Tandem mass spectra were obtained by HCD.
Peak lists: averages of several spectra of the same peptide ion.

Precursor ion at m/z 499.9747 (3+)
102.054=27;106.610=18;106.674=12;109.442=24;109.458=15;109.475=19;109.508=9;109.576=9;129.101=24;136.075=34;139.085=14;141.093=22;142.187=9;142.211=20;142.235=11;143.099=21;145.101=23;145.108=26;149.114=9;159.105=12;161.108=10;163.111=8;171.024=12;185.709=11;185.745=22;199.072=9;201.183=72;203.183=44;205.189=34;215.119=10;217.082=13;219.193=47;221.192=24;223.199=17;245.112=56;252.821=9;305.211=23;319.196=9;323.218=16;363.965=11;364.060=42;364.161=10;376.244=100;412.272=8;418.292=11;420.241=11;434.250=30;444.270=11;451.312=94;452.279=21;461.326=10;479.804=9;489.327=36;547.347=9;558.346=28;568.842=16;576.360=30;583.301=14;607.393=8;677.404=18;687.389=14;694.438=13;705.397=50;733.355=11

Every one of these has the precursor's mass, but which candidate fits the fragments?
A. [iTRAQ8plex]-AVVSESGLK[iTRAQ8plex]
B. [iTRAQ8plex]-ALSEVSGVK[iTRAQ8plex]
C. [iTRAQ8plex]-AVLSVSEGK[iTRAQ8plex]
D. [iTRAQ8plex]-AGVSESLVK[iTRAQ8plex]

It is B, [iTRAQ8plex]-ALSEVSGVK[iTRAQ8plex]. How many b and y ions match? 2 for A, 6 for B, 3 for C and 2 for D.

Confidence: 99%
Peak labels:
b1 376.24
y1 451.31
b4 705.40
b2 489.33
b3 576.36
b3-H2O 558.35
immonium E 102.05
cleaved tag 305.21
y4-NH3 677.40
b4-H2O 687.39
y3 607.39